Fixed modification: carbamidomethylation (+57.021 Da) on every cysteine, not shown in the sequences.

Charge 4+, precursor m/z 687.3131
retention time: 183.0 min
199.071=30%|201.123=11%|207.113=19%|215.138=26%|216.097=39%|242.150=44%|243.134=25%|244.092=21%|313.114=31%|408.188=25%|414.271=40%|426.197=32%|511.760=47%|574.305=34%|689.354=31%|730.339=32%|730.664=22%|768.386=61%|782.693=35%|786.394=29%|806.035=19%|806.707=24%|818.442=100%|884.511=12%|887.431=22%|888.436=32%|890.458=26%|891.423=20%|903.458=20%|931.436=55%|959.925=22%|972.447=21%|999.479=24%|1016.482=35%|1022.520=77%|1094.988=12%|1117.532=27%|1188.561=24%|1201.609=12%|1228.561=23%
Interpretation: N[Deamidated]GASAGVAAQHSQCFAAWYGHCPGLK
Probability: 0.90
PTMs: deamidation on N1 | Mass error: +2.1 ppm | Matched intensity: 37% | Cleavages seen: 10 of 25 | Source protein: Pyruvate dehydrogenase E1 component subunit beta, mitochondrial (PDHB, P11177) | Protein's organism: Homo sapiens | Neutral mass: 2745.223 Da | Residues whose order the peaks leave open: N1-A3, A5-V7, A8-Q10, H11-A16, G20-H21, P23-K26
Identified fragments:
216.097  a3
242.150  internal VAA
244.092  b3
313.114  b4-H2O
414.271  y4
574.305  y5
730.339  y19+++
768.386  y7
806.035  y22+++
931.436  y8
959.925  y16++
1094.988  y19++
1117.532  y9
1188.561  y10

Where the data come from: The analysed material came from Homo sapiens. Conditions of this sample: material: peripheral blood mononuclear cell nuclear extract; treatment: none (nuclear proteome); extract: nuclear extract, FASP digest; method: label-free, SAX fractionation; fraction: SAX pH 8. These are HCD spectra.